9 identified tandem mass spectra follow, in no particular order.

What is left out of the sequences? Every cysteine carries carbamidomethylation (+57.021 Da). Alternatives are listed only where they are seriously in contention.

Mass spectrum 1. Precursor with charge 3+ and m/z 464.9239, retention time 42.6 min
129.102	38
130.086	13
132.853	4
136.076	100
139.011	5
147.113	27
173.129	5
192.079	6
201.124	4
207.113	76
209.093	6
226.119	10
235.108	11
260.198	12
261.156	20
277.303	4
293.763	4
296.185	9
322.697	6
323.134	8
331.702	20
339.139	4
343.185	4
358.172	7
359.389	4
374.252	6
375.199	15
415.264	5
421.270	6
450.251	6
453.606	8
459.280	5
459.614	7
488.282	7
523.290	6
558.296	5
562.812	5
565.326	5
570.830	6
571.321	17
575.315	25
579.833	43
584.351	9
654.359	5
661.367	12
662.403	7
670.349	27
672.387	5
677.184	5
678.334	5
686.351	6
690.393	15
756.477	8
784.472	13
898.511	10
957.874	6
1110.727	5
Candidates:
1. AYLRSVQSLNNK (0.99)
Calculated monoisotopic mass: 1391.7521 Da; Cleavages seen: 9 of 11; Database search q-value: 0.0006
Fragment assignments: [(147.113, "y1"), (261.156, "y2"), (375.199, "y3"), (488.282, "y4"), (575.315, "y5"), (523.290, "y9^2"), (579.833, "y10^2"), (661.367, "y11^2"), (235.108, "b2"), (690.393, "b6"), (129.102, "y1-H2O"), (130.086, "y1-NH3"), (358.172, "y3-NH3"), (686.351, "y6-NH3"), (343.185, "y6-H2O^2"), (570.830, "y10-H2O^2"), (571.321, "y10-NH3^2"), (672.387, "b6-H2O"), (207.113, "a2"), (662.403, "a6"), (173.129, "int SL-CO"), (201.124, "int SL"), (136.076, "imm Y")]

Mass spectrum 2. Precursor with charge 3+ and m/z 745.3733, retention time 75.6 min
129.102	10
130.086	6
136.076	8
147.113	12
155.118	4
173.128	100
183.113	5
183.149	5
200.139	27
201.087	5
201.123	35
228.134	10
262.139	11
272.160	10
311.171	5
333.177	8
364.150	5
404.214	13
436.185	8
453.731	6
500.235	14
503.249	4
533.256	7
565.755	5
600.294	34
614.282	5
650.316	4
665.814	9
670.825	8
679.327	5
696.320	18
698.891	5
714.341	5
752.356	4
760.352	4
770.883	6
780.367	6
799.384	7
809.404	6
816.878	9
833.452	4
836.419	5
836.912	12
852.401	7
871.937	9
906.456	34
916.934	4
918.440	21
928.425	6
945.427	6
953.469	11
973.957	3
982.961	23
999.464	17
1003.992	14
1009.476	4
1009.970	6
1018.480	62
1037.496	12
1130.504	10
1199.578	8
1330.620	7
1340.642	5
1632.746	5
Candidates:
1. NLTYACDVRHQLLTICEK (0.90)
Calculated monoisotopic mass: 2233.0984 Da; Cleavages seen: 8 of 17; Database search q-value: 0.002
Fragment assignments: [(147.113, "y1"), (436.185, "y3"), (650.316, "y5"), (698.891, "y11^2"), (836.419, "y13^2"), (871.937, "y14^2"), (953.469, "y15^2"), (1003.992, "y16^2"), (228.134, "b2"), (129.102, "y1-H2O"), (130.086, "y1-NH3"), (311.171, "b3-H2O"), (200.139, "a2"), (136.076, "imm Y")]

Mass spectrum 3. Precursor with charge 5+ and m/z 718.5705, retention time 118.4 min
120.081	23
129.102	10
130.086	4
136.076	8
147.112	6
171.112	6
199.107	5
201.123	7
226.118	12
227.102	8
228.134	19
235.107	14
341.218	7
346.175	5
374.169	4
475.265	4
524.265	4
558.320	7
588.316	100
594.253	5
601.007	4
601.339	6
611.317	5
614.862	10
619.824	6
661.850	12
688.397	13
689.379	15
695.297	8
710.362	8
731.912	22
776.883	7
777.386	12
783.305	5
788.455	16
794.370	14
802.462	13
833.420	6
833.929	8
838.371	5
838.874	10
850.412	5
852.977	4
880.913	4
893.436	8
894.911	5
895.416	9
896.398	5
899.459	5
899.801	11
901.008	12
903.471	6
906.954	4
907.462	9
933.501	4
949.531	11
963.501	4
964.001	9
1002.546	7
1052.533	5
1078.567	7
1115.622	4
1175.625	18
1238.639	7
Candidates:
1. TPFYADVVINEEHCIPQLSFLLVTRTHNFK (0.99)
Calculated monoisotopic mass: 3587.8235 Da; Cleavages seen: 15 of 29; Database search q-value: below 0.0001
Fragment assignments: [(147.112, "y1"), (903.471, "y7"), (1002.546, "y8"), (1115.622, "y9"), (558.320, "y9^2"), (614.862, "y10^2"), (688.397, "y11^2"), (731.912, "y12^2"), (788.455, "y13^2"), (901.008, "y15^2"), (601.007, "y15^3"), (899.459, "y22^3"), (199.107, "b2"), (346.175, "b3"), (695.297, "b6"), (794.370, "b7"), (893.436, "b8"), (838.371, "b14^2"), (894.911, "b15^2"), (129.102, "y1-H2O"), (130.086, "y1-NH3"), (171.112, "a2"), (594.253, "int PFYAD"), (120.081, "imm F"), (136.076, "imm Y"), (601.339, "y15^3 M+1"), (895.416, "b15^2 M+1"), (899.801, "y22^3 M+1")]

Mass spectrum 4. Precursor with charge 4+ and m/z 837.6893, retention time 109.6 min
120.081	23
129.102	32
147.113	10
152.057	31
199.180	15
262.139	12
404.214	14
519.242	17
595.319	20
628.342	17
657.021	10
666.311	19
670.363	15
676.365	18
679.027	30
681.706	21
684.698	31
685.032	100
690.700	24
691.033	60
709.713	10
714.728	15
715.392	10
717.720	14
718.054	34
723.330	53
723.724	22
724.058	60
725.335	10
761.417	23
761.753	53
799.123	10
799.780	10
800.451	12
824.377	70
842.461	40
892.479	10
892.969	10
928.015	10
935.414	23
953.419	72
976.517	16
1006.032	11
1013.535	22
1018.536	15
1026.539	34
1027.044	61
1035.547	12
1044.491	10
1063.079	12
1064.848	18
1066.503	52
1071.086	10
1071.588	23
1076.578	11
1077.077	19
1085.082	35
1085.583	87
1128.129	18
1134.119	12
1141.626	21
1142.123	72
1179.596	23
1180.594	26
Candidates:
1. VENCSEARRRILNIAVSTVLLETGFDAADK (0.90)
Calculated monoisotopic mass: 3346.7303 Da; Cleavages seen: 12 of 29; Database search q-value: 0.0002
Fragment assignments: [(147.113, "y1"), (262.139, "y2"), (404.214, "y4"), (519.242, "y5"), (666.311, "y6"), (723.330, "y7"), (824.377, "y8"), (953.419, "y9"), (1066.503, "y10"), (1179.596, "y11"), (657.021, "b17^3"), (1035.547, "b18^2"), (690.700, "b18^3"), (1085.082, "b19^2"), (723.724, "b19^3"), (1141.626, "b20^2"), (761.417, "b20^3"), (129.102, "y1-H2O"), (935.414, "y9-H2O"), (976.517, "b17-NH3^2"), (1026.539, "b18-H2O^2"), (1027.044, "b18-NH3^2"), (1076.578, "b19-NH3^2"), (120.081, "imm F"), (761.753, "b20^3 M+1"), (1077.077, "b19-NH3^2 M+1"), (1085.583, "b19^2 M+1"), (1180.594, "y11 M+1")]

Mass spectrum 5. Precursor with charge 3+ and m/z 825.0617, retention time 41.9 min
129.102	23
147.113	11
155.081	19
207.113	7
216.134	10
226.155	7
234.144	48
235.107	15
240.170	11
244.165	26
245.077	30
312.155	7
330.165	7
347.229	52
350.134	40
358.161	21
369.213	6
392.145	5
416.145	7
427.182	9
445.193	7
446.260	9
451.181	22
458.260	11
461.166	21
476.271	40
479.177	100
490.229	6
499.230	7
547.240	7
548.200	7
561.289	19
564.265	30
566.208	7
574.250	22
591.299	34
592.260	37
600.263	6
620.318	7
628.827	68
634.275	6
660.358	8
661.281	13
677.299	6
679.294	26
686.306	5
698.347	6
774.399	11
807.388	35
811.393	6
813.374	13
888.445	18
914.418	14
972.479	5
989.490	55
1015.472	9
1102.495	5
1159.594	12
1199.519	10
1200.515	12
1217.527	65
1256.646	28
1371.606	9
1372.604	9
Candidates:
1. KPAENGTDTTSDPGITNNVDTTPK (0.99)
Calculated monoisotopic mass: 2472.1616 Da; Cleavages seen: 17 of 23; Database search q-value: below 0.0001
Fragment assignments: [(147.113, "y1"), (244.165, "y2"), (446.260, "y4"), (561.289, "y5"), (660.358, "y6"), (774.399, "y7"), (888.445, "y8"), (989.490, "y9"), (1159.594, "y11"), (1256.646, "y12"), (628.827, "y12^2"), (226.155, "b2"), (698.347, "b7"), (813.374, "b8"), (914.418, "b9"), (1015.472, "b10"), (1102.495, "b11"), (1217.527, "b12"), (1371.606, "b14"), (686.306, "b14^2"), (129.102, "y1-H2O"), (620.318, "y12-NH3^2"), (499.230, "b10-H2O^2"), (1199.519, "b12-H2O"), (600.263, "b12-H2O^2"), (677.299, "b14-H2O^2"), (369.213, "int PGIT"), (1200.515, "b12-H2O M+1"), (1372.604, "b14 M+1")]

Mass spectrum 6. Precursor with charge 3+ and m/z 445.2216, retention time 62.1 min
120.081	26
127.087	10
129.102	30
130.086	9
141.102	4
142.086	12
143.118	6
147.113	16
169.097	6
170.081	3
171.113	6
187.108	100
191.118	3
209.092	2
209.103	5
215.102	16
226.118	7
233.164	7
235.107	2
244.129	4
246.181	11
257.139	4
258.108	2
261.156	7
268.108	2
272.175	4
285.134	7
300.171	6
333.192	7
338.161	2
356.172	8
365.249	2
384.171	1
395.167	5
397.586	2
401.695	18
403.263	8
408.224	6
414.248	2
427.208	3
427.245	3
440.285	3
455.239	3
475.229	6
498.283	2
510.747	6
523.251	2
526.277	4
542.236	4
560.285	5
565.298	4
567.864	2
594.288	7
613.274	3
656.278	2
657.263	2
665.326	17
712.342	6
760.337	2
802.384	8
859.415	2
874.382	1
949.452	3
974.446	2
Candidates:
1. DVVAFHAADFNK (0.99)
Calculated monoisotopic mass: 1332.6463 Da; Cleavages seen: 10 of 11; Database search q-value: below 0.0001
Fragment assignments: [(147.113, "y1"), (261.156, "y2"), (408.224, "y3"), (523.251, "y4"), (594.288, "y5"), (665.326, "y6"), (802.384, "y7"), (401.695, "y7^2"), (949.452, "y8"), (475.229, "y8^2"), (510.747, "y9^2"), (560.285, "y10^2"), (215.102, "b2"), (129.102, "y1-H2O"), (130.086, "y1-NH3"), (244.129, "y2-NH3"), (187.108, "a2"), (143.118, "int VA-CO"), (171.113, "int VA"), (209.103, "int HA"), (257.139, "int FH-CO"), (258.108, "int AAD"), (285.134, "int FH"), (356.172, "int AFH"), (395.167, "int HAAD"), (427.208, "int AFHA"), (455.239, "int VAFH"), (120.081, "imm F")]

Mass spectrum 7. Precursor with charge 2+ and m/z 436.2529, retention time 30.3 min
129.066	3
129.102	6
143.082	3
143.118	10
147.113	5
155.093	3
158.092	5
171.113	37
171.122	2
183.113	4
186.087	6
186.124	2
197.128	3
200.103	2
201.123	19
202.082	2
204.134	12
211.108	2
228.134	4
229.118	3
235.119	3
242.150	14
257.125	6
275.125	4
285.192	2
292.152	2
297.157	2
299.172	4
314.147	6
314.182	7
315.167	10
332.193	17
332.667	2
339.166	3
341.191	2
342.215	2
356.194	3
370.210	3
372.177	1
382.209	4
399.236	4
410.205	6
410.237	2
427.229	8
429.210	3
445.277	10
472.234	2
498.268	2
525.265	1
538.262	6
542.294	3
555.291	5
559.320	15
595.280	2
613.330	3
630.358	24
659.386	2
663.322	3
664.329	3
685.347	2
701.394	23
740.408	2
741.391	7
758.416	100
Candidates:
1. IGAANLQGK (0.99)
Calculated monoisotopic mass: 870.4923 Da; Cleavages seen: 8 of 8; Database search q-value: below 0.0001
Fragment assignments: [(147.113, "y1"), (204.134, "y2"), (332.193, "y3"), (445.277, "y4"), (559.320, "y5"), (630.358, "y6"), (701.394, "y7"), (758.416, "y8"), (171.113, "b2"), (242.150, "b3"), (427.229, "b5"), (129.102, "y1-H2O"), (186.124, "y2-H2O"), (314.182, "y3-H2O"), (315.167, "y3-NH3"), (542.294, "y5-NH3"), (613.330, "y6-NH3"), (741.391, "y8-NH3"), (410.205, "b5-NH3"), (143.118, "a2"), (399.236, "a5"), (129.066, "int GA"), (143.082, "int AA"), (158.092, "int AN-CO"), (186.087, "int AN"), (200.103, "int GAA"), (228.134, "int NL"), (257.125, "int AAN"), (299.172, "int ANL"), (314.147, "int GAAN"), (356.194, "int NLQ"), (370.210, "int AANL")]

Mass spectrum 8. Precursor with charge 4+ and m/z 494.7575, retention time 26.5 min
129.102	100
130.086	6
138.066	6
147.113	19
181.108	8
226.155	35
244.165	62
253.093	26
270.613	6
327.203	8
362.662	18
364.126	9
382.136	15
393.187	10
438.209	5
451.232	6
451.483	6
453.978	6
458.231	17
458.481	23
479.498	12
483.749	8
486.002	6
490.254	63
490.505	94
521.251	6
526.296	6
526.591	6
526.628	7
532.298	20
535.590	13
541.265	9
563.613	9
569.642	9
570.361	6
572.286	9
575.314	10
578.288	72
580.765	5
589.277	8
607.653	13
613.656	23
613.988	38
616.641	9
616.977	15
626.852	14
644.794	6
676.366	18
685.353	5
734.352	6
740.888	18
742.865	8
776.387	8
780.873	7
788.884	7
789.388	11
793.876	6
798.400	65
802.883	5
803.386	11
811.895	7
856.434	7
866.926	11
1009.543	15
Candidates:
1. HDEWRPAERQTPTKPK (0.99)
Calculated monoisotopic mass: 1975.0024 Da; Cleavages seen: 9 of 15; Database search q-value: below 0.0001
Fragment assignments: [(147.113, "y1"), (244.165, "y2"), (570.361, "y5"), (626.852, "y11^2"), (532.298, "y13^3"), (575.314, "y14^3"), (613.656, "y15^3"), (253.093, "b2"), (382.136, "b3"), (362.662, "b5^2"), (589.277, "b9^2"), (393.187, "b9^3"), (802.883, "b13^2"), (535.590, "b13^3"), (866.926, "b14^2"), (578.288, "b14^3"), (129.102, "y1-H2O"), (130.086, "y1-NH3"), (226.155, "y2-H2O"), (327.203, "y6-H2O^2"), (364.126, "b3-H2O"), (580.765, "b9-NH3^2"), (644.794, "b10-NH3^2"), (793.876, "b13-H2O^2"), (490.254, "parent-H2O^4"), (490.505, "parent-NH3^4"), (613.988, "y15^3 M+1")]

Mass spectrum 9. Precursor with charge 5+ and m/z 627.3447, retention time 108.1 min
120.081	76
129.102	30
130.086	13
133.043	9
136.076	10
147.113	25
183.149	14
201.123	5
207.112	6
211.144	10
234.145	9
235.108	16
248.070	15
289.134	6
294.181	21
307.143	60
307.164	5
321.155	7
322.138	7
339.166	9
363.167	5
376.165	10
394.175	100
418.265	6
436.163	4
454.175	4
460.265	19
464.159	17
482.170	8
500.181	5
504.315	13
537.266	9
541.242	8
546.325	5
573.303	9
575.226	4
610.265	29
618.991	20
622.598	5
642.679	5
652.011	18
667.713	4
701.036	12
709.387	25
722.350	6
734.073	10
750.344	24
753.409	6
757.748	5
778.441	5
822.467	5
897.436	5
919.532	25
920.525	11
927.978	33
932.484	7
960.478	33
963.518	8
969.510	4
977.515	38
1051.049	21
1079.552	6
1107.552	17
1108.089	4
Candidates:
1. KCTLHLKPDERISFEVFLPIYQAISK (0.90)
Calculated monoisotopic mass: 3131.6842 Da; Cleavages seen: 12 of 25; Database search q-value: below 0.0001
Fragment assignments: [(147.113, "y1"), (234.145, "y2"), (418.265, "y4"), (546.325, "y5"), (709.387, "y6"), (822.467, "y7"), (919.532, "y8"), (460.265, "y8^2"), (289.134, "b2"), (753.409, "b6"), (927.978, "b15^2"), (618.991, "b15^3"), (977.515, "b16^2"), (652.011, "b16^3"), (1051.049, "b17^2"), (701.036, "b17^3"), (129.102, "y1-H2O"), (130.086, "y1-NH3"), (201.123, "y4-NH3^2"), (363.167, "int YQA"), (573.303, "int PIYQA"), (120.081, "imm F"), (133.043, "imm C(cam)"), (136.076, "imm Y")]

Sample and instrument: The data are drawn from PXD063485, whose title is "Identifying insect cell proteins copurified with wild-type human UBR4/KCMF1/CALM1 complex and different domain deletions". Sample source (organism): Trichoplusia ni. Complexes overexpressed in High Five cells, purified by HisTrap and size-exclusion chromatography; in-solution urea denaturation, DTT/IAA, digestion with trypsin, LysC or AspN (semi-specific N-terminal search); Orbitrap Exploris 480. Recorded for this sample: strain: High Five cells; material: purified recombinant human UBR4/KCMF1/CALM1 complex with copurified insect proteins; extract: HisTrap affinity and size-exclusion purification. Proteins were digested with trypsin. Fragment spectra were generated by HCD and measured on Orbitrap Exploris 480.